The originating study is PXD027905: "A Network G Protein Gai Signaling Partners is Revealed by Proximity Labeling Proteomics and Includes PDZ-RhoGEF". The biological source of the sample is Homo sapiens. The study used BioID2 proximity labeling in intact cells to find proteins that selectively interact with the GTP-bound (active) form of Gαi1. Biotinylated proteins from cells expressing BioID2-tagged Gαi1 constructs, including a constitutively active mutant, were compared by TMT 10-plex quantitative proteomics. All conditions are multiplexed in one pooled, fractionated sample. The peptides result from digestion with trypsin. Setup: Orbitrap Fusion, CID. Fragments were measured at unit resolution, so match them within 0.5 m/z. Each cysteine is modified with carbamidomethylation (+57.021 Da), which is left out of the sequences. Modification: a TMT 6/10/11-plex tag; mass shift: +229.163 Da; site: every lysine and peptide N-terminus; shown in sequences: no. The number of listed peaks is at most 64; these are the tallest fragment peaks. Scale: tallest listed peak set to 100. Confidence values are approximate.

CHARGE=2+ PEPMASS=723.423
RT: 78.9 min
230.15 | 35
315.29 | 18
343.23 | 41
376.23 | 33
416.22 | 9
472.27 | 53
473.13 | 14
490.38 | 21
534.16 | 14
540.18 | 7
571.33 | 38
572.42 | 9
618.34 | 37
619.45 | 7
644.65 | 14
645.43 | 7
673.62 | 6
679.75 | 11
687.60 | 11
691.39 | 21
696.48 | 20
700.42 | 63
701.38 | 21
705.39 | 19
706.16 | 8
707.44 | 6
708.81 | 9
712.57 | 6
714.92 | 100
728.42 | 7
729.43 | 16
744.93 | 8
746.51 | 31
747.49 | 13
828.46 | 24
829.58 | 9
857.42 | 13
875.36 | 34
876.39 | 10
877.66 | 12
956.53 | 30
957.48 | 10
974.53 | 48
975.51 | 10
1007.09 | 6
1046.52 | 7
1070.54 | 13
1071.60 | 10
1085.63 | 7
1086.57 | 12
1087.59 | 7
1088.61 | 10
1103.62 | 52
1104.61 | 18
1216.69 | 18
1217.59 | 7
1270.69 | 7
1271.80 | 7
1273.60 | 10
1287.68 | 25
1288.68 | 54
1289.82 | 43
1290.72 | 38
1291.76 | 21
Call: LEVEQQNK (confidence 0.99)
Molecular formula: C57[13C]8H110N14[15N]2O20; Matched intensity: 55%; Cleavages seen: 7 of 7; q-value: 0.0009; From protein: Unconventional myosin-XVIIIa (MYO18A, Q92614); Taxon: Homo sapiens; Observed mass: 1444.831 Da; Order not shown by the fragments: none
Annotated peaks: [(376.23, "y1"), (490.38, "y2"), (618.34, "y3"), (746.51, "y4"), (875.36, "y5"), (974.53, "y6"), (1103.62, "y7"), (343.23, "b1"), (472.27, "b2"), (571.33, "b3"), (700.42, "b4"), (828.46, "b5"), (956.53, "b6"), (1070.54, "b7"), (728.42, "y4-H2O"), (729.43, "y4-NH3"), (857.42, "y5-H2O"), (1085.63, "y7-H2O"), (1086.57, "y7-NH3"), (315.29, "a1"), (473.13, "b2 M+1"), (572.42, "b3 M+1"), (619.45, "y3 M+1"), (701.38, "b4 M+1"), (747.49, "y4 M+1"), (829.58, "b5 M+1"), (876.39, "y5 M+1"), (975.51, "y6 M+1"), (1071.60, "b7 M+1"), (1087.59, "y7-NH3 M+1"), (1104.61, "y7 M+1")]